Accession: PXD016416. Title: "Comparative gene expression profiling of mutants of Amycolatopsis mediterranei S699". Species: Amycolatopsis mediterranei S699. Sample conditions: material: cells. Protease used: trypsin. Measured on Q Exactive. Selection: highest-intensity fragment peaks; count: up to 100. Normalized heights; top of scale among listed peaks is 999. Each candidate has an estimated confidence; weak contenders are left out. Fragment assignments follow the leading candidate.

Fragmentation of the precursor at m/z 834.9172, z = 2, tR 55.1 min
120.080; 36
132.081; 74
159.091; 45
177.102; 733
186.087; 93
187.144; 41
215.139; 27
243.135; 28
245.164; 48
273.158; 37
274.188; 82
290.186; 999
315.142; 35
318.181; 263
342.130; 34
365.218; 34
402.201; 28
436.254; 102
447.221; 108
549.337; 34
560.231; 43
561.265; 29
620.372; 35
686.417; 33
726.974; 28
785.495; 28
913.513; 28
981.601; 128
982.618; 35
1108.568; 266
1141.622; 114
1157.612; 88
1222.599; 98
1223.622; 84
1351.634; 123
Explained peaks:
* 365.218 = y3
* 436.254 = y4
* 549.337 = y5
* 620.372 = y6
* 1108.568 = y10
* 1222.599 = y11
* 1351.634 = y12
* 318.181 = b2
* 447.221 = b3
* 561.265 = b4
* 177.102 = a1
* 290.186 = a2
* 215.139 = internal LE-CO
* 243.135 = internal LE
* 342.130 = internal PDE
* 560.231 = internal PDEFA
* 120.080 = imm(F)
Peptide call: (cam)-FLENPDEFALAFAK
Reliability: 70%
Next best: -